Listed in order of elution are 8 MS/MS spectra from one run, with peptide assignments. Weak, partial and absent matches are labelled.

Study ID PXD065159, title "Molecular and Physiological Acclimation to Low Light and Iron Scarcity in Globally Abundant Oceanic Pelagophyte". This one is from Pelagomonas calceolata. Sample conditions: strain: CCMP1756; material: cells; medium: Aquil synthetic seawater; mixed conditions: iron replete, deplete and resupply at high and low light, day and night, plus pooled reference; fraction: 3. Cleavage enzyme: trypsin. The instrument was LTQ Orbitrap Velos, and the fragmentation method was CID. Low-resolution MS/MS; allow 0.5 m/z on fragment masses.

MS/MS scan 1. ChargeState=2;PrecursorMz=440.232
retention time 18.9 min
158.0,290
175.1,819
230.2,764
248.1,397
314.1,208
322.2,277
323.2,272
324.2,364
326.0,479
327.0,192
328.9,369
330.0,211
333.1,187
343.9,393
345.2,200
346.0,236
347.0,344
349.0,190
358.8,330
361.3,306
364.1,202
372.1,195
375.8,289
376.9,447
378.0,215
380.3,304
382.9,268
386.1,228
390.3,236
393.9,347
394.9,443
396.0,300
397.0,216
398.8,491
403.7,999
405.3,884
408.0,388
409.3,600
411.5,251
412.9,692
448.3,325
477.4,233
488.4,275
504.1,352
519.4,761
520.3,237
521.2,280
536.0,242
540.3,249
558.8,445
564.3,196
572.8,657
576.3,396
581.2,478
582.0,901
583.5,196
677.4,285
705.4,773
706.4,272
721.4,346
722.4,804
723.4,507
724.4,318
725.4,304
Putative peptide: unidentified

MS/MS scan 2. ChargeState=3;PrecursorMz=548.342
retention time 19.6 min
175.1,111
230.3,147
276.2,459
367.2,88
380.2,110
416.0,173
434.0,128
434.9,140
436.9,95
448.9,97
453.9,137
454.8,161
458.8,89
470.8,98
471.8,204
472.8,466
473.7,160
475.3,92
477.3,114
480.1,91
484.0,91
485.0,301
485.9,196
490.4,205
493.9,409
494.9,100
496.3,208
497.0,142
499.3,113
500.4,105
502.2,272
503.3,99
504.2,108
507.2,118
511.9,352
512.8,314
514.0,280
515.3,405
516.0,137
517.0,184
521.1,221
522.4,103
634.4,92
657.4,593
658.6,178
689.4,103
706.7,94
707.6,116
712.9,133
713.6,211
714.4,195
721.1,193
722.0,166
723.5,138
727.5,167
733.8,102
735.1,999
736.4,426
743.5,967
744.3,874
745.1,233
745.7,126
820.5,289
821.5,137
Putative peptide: (+229.16)-K(+229.16)ATARPVTAGGR
Conf.: uncertain
Also possible: none
Labelled peaks:
175.1,111 = y1
230.3,147 = ?
276.2,459 = ?
367.2,88 = ?
380.2,110 = ?
416.0,173 = b4++
434.0,128 = ?
434.9,140 = ?
436.9,95 = ?
448.9,97 = ?
453.9,137 = ?
454.8,161 = ?
458.8,89 = ?
470.8,98 = ?
471.8,204 = ?
472.8,466 = ?
473.7,160 = ?
475.3,92 = ?
477.3,114 = ?
480.1,91 = ?
484.0,91 = ?
485.0,301 = ?
485.9,196 = ?
490.4,205 = ?
493.9,409 = ?
494.9,100 = ?
496.3,208 = ?
497.0,142 = ?
499.3,113 = ?
500.4,105 = ?
502.2,272 = ?
503.3,99 = ?
504.2,108 = ?
507.2,118 = ?
511.9,352 = ?
512.8,314 = ?
514.0,280 = ?
515.3,405 = ?
516.0,137 = ?
517.0,184 = ?
521.1,221 = ?
522.4,103 = ?
634.4,92 = ?
657.4,593 = y7
658.6,178 = ?
689.4,103 = ?
706.7,94 = b10++
707.6,116 = ?
712.9,133 = ?
713.6,211 = ?
714.4,195 = ?
721.1,193 = ?
722.0,166 = ?
723.5,138 = ?
727.5,167 = ?
733.8,102 = ?
735.1,999 = b11++
736.4,426 = ?
743.5,967 = ?
744.3,874 = ?
745.1,233 = ?
745.7,126 = ?
820.5,289 = ?
821.5,137 = ?

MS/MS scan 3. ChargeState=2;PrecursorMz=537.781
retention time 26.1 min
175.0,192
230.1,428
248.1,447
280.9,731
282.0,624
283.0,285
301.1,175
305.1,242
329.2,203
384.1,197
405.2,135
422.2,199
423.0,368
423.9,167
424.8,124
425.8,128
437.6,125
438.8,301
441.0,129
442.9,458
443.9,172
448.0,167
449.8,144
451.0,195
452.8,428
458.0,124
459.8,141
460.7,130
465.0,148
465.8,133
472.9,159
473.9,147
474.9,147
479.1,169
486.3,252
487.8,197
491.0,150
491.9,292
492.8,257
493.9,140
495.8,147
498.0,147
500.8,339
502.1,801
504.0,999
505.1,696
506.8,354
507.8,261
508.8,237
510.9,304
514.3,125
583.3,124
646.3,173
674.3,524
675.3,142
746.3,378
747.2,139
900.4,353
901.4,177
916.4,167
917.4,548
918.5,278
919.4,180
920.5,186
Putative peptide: (+229.16)-VGGAC(+57.02)PER
Conf.: uncertain
Also possible: none
Labelled peaks:
175.0,192 = y1
230.1,428 = ?
248.1,447 = ?
280.9,731 = ?
282.0,624 = ?
283.0,285 = ?
301.1,175 = a1
305.1,242 = ?
329.2,203 = b1
384.1,197 = y3-NH3
405.2,135 = ?
422.2,199 = ?
423.0,368 = ?
423.9,167 = ?
424.8,124 = ?
425.8,128 = ?
437.6,125 = ?
438.8,301 = ?
441.0,129 = ?
442.9,458 = ?
443.9,172 = ?
448.0,167 = ?
449.8,144 = ?
451.0,195 = ?
452.8,428 = ?
458.0,124 = ?
459.8,141 = ?
460.7,130 = ?
465.0,148 = ?
465.8,133 = ?
472.9,159 = ?
473.9,147 = ?
474.9,147 = ?
479.1,169 = ?
486.3,252 = ?
487.8,197 = ?
491.0,150 = ?
491.9,292 = ?
492.8,257 = ?
493.9,140 = ?
495.8,147 = ?
498.0,147 = ?
500.8,339 = ?
502.1,801 = ?
504.0,999 = ?
505.1,696 = ?
506.8,354 = ?
507.8,261 = ?
508.8,237 = ?
510.9,304 = ?
514.3,125 = b4
583.3,124 = ?
646.3,173 = ?
674.3,524 = b5
675.3,142 = b5 isotope
746.3,378 = y7
747.2,139 = y7 isotope
900.4,353 = b7
901.4,177 = b7 isotope
916.4,167 = ?
917.4,548 = ?
918.5,278 = ?
919.4,180 = ?
920.5,186 = ?

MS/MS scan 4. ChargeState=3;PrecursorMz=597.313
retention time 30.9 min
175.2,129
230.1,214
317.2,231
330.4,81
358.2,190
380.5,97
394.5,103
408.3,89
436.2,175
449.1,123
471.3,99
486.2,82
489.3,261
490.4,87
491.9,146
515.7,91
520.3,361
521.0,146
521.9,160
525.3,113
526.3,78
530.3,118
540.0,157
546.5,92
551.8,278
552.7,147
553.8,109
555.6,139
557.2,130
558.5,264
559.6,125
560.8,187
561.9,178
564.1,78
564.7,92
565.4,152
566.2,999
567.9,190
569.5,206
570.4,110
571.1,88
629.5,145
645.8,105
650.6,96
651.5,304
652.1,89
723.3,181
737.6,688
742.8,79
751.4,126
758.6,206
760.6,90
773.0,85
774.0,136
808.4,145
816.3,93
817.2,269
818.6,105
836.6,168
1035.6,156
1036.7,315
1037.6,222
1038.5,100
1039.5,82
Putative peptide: (+229.16)-K(+229.16)AEHDFDGDAAR
Conf.: favoured
Also possible: none
Labelled peaks:
175.2,129 = y1
230.1,214 = ?
317.2,231 = y3
330.4,81 = ?
358.2,190 = ?
380.5,97 = ?
394.5,103 = b3++
408.3,89 = ?
436.2,175 = ?
449.1,123 = ?
471.3,99 = ?
486.2,82 = ?
489.3,261 = y5
490.4,87 = y5 isotope
491.9,146 = ?
515.7,91 = ?
520.3,361 = b5++
521.0,146 = ?
521.9,160 = ?
525.3,113 = ?
526.3,78 = ?
530.3,118 = ?
540.0,157 = ?
546.5,92 = ?
551.8,278 = ?
552.7,147 = ?
553.8,109 = ?
555.6,139 = ?
557.2,130 = ?
558.5,264 = ?
559.6,125 = ?
560.8,187 = ?
561.9,178 = ?
564.1,78 = ?
564.7,92 = ?
565.4,152 = ?
566.2,999 = ?
567.9,190 = ?
569.5,206 = ?
570.4,110 = ?
571.1,88 = ?
629.5,145 = ?
645.8,105 = ?
650.6,96 = ?
651.5,304 = b7++
652.1,89 = ?
723.3,181 = ?
737.6,688 = b9++
742.8,79 = ?
751.4,126 = y7
758.6,206 = ?
760.6,90 = ?
773.0,85 = b10++
774.0,136 = ?
808.4,145 = b11++
816.3,93 = ?
817.2,269 = ?
818.6,105 = ?
836.6,168 = ?
1035.6,156 = ?
1036.7,315 = ?
1037.6,222 = ?
1038.5,100 = ?
1039.5,82 = ?

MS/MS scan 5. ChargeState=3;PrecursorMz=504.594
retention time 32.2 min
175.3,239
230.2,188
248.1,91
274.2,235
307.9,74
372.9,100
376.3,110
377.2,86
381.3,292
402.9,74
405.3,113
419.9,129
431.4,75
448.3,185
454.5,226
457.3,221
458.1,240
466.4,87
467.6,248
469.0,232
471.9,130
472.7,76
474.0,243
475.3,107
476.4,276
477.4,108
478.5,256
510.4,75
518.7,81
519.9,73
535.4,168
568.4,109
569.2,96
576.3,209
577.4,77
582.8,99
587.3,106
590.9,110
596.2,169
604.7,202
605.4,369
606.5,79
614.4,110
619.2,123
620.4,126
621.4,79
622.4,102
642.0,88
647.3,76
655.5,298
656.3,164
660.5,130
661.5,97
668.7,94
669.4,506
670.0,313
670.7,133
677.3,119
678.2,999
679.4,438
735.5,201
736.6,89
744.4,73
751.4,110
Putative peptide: (+229.16)-FASSEREATER
Conf.: secure
Also possible: none
Formula: C60[13C]4H103N18[15N]O23
Theoretical neutral mass: 1510.7579 Da
Share of listed intensity explained: 29%
Bond coverage: 9 of 10
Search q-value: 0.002
Order not shown by the fragments: T9-E10
Labelled peaks:
175.3,239 = y1
230.2,188 = ?
248.1,91 = ?
274.2,235 = ?
307.9,74 = ?
372.9,100 = ?
376.3,110 = b5++
377.2,86 = ?
381.3,292 = y6++
402.9,74 = ?
405.3,113 = y3
419.9,129 = ?
431.4,75 = b2-NH3
448.3,185 = b2
454.5,226 = b6++
457.3,221 = ?
458.1,240 = ?
466.4,87 = ?
467.6,248 = ?
469.0,232 = ?
471.9,130 = ?
472.7,76 = ?
474.0,243 = ?
475.3,107 = ?
476.4,276 = y4
477.4,108 = y4 isotope
478.5,256 = ?
510.4,75 = ?
518.7,81 = ?
519.9,73 = ?
535.4,168 = b3
568.4,109 = y10++
569.2,96 = ?
576.3,209 = ?
577.4,77 = ?
582.8,99 = ?
587.3,106 = ?
590.9,110 = ?
596.2,169 = ?
604.7,202 = ?
605.4,369 = y5
606.5,79 = y5 isotope
614.4,110 = ?
619.2,123 = ?
620.4,126 = ?
621.4,79 = ?
622.4,102 = b4
642.0,88 = ?
647.3,76 = ?
655.5,298 = ?
656.3,164 = ?
660.5,130 = ?
661.5,97 = ?
668.7,94 = ?
669.4,506 = b10++
670.0,313 = ?
670.7,133 = ?
677.3,119 = ?
678.2,999 = ?
679.4,438 = ?
735.5,201 = ?
736.6,89 = ?
744.4,73 = y6-NH3
751.4,110 = b5

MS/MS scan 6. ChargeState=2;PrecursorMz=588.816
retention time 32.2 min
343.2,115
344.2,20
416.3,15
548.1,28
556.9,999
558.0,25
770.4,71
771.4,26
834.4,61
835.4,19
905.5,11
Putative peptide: (+229.16)-TIM(+15.99)GADAPR
Conf.: favoured
Also possible: none
Labelled peaks:
343.2,115 = y3
344.2,20 = ?
416.3,15 = a2
548.1,28 = ?
556.9,999 = ?
558.0,25 = ?
770.4,71 = ?
771.4,26 = ?
834.4,61 = b6
835.4,19 = b6 isotope
905.5,11 = b7

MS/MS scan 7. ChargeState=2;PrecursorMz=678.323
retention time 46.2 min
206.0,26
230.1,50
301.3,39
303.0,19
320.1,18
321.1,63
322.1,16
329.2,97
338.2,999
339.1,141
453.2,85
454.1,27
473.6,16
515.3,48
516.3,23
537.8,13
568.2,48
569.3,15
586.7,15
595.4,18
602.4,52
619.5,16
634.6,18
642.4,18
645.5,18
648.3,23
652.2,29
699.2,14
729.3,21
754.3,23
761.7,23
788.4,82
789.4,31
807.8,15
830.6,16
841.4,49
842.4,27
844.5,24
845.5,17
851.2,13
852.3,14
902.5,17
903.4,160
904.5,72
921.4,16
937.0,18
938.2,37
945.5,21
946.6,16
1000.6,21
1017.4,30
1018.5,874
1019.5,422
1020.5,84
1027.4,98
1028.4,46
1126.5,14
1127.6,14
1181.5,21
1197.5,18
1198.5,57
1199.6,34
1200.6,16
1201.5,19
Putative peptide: (+229.16)-VWSGEDDYR
Conf.: probable
Also possible: none
Formula: C57[13C]4H87N14[15N]O20
Theoretical neutral mass: 1354.6356 Da
Share of listed intensity explained: 76%
Bond coverage: 7 of 8
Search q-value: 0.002
Organism: Pelagomonas calceolata
Order not shown by the fragments: G4-E5
Labelled peaks:
206.0,26 = ?
230.1,50 = ?
301.3,39 = a1
303.0,19 = ?
320.1,18 = ?
321.1,63 = y2-NH3
322.1,16 = ?
329.2,97 = b1
338.2,999 = y2
339.1,141 = ?
453.2,85 = y3
454.1,27 = y3 isotope
473.6,16 = ?
515.3,48 = b2
516.3,23 = ?
537.8,13 = ?
568.2,48 = y4
569.3,15 = y4 isotope
586.7,15 = ?
595.4,18 = ?
602.4,52 = b3
619.5,16 = ?
634.6,18 = ?
642.4,18 = ?
645.5,18 = ?
648.3,23 = ?
652.2,29 = ?
699.2,14 = ?
729.3,21 = ?
754.3,23 = y6
761.7,23 = ?
788.4,82 = b5
789.4,31 = b5 isotope
807.8,15 = ?
830.6,16 = ?
841.4,49 = y7
842.4,27 = y7 isotope
844.5,24 = ?
845.5,17 = ?
851.2,13 = ?
852.3,14 = ?
902.5,17 = ?
903.4,160 = b6
904.5,72 = b6 isotope
921.4,16 = ?
937.0,18 = ?
938.2,37 = ?
945.5,21 = ?
946.6,16 = ?
1000.6,21 = ?
1017.4,30 = ?
1018.5,874 = b7
1019.5,422 = b7 isotope
1020.5,84 = ?
1027.4,98 = y8
1028.4,46 = y8 isotope
1126.5,14 = ?
1127.6,14 = ?
1181.5,21 = b8
1197.5,18 = ?
1198.5,57 = ?
1199.6,34 = ?
1200.6,16 = ?
1201.5,19 = ?

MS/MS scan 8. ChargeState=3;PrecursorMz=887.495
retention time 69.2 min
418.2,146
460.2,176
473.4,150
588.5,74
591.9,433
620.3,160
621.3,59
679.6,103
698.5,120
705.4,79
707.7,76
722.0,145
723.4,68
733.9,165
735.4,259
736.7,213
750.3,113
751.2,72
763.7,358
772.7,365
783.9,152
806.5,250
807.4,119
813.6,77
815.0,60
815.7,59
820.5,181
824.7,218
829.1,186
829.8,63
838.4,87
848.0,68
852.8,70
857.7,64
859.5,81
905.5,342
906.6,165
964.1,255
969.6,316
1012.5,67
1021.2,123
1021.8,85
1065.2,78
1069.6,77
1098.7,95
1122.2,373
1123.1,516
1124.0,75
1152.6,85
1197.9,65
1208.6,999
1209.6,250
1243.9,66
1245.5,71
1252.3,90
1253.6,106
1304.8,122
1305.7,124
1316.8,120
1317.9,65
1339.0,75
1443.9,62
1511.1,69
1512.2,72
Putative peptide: (+229.16)-QFDDAVPLTGAVLTK(+229.16)LDGDAR
Conf.: probable
Also possible: none
Formula: C112[13C]8H196N28[15N]2O37
Theoretical neutral mass: 2659.4587 Da
Share of listed intensity explained: 37%
Bond coverage: 10 of 20
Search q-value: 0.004
Order not shown by the fragments: F2-D3, P7-A11, L13-D17, G18-D19
Labelled peaks:
418.2,146 = y4
460.2,176 = ?
473.4,150 = ?
588.5,74 = ?
591.9,433 = ?
620.3,160 = b3
621.3,59 = b3 isotope
679.6,103 = ?
698.5,120 = ?
705.4,79 = ?
707.7,76 = ?
722.0,145 = ?
723.4,68 = ?
733.9,165 = ?
735.4,259 = b4
736.7,213 = ?
750.3,113 = ?
751.2,72 = ?
763.7,358 = ?
772.7,365 = ?
783.9,152 = ?
806.5,250 = b5
807.4,119 = b5 isotope
813.6,77 = ?
815.0,60 = ?
815.7,59 = ?
820.5,181 = b14-H2O++
824.7,218 = ?
829.1,186 = ?
829.8,63 = ?
838.4,87 = ?
848.0,68 = ?
852.8,70 = ?
857.7,64 = ?
859.5,81 = ?
905.5,342 = b6
906.6,165 = b6 isotope
964.1,255 = ?
969.6,316 = ?
1012.5,67 = ?
1021.2,123 = y18++
1021.8,85 = ?
1065.2,78 = ?
1069.6,77 = y19-H2O++
1098.7,95 = b8-NH3
1122.2,373 = b17++
1123.1,516 = ?
1124.0,75 = ?
1152.6,85 = y20++
1197.9,65 = ?
1208.6,999 = b19++
1209.6,250 = ?
1243.9,66 = b20++
1245.5,71 = ?
1252.3,90 = ?
1253.6,106 = ?
1304.8,122 = ?
1305.7,124 = ?
1316.8,120 = y10
1317.9,65 = y10 isotope
1339.0,75 = ?
1443.9,62 = b12
1511.1,69 = ?
1512.2,72 = ?